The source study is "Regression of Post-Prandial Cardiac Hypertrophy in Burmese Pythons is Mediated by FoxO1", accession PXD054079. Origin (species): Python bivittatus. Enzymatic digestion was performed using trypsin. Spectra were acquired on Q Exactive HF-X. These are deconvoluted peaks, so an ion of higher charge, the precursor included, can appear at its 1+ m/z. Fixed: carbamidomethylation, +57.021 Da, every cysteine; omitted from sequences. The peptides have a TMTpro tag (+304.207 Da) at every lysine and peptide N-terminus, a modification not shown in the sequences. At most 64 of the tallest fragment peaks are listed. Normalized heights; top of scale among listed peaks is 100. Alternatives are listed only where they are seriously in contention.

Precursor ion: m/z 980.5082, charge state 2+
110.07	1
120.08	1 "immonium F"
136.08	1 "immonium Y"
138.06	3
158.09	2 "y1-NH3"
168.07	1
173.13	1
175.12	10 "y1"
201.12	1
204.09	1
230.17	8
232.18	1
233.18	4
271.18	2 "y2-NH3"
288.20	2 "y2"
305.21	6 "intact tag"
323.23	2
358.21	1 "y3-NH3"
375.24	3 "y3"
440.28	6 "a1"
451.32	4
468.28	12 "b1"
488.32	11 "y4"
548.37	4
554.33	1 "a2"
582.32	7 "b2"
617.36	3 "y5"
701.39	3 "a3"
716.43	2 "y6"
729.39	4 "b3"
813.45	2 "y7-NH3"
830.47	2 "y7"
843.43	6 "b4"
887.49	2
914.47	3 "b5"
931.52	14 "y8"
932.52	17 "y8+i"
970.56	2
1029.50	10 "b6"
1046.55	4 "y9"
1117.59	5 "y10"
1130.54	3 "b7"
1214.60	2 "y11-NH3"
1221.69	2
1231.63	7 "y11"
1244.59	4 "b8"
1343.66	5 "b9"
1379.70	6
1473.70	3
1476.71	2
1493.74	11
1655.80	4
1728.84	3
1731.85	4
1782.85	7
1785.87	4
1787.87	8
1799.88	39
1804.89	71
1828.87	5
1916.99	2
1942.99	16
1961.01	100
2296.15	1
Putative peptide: YNFNADTNVELSLR
How sure: very strong, 99%
Modified residues: only the fixed ones; Explained intensity: 33%; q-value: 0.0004; Protein match: Sorbin and SH3 domain-containing protein 2 isoform X1 (SORBS2, A0A9F5MUI1); Organism: Python bivittatus; Order taken from the database: none